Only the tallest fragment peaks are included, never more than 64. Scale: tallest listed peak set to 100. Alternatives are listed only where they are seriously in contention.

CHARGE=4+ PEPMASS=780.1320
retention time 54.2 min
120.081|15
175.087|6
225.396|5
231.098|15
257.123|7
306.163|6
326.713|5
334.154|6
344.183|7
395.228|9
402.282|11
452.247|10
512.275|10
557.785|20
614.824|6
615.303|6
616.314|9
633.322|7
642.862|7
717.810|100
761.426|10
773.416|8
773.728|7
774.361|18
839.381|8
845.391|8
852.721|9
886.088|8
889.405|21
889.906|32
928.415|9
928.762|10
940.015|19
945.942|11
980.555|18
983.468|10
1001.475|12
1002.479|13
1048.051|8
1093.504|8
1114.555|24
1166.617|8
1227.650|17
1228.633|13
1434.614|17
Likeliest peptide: EQSLHYGSVLLITELPEDGC[+57.0215]TEEDVRK - very likely
Mods: carbamidomethylation on C20 | Molecular formula: C133H213N35O49S | Matched intensity: 57% | Cleavages seen: 8 of 26 | Protein: Zinc finger protein 638 (ZNF638, Q14966) | Precursor neutral mass: 3116.499 Da | Order not fixed by the main ion series: E1-V9, T13-E14, P16-D18, G19-D24, V25-K27
Ion assignments: 717.810 = y12^2 | 889.906 = y15^2 13C | 1114.555 = b10 | 889.405 = y15^2 | 557.785 = b10^2 | 774.361 = y13^2 | 1227.650 = b11 | 1434.614 = y12 | 231.098 = internal TE | 1002.479 = y17^2 | 1001.475 = b9 | 945.942 = y16^2 | 402.282 = y3 | 983.468 = b9-H2O | 1093.504 = y9 | 344.183 = internal ITE

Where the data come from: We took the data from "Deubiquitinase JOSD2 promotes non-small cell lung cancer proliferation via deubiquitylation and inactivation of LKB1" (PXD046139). The sample is from Homo sapiens. Sample details: material: cell lysate affinity pull-down. Digest: trypsin. Recorded with HCD fragmentation (instrument: Q Exactive Plus).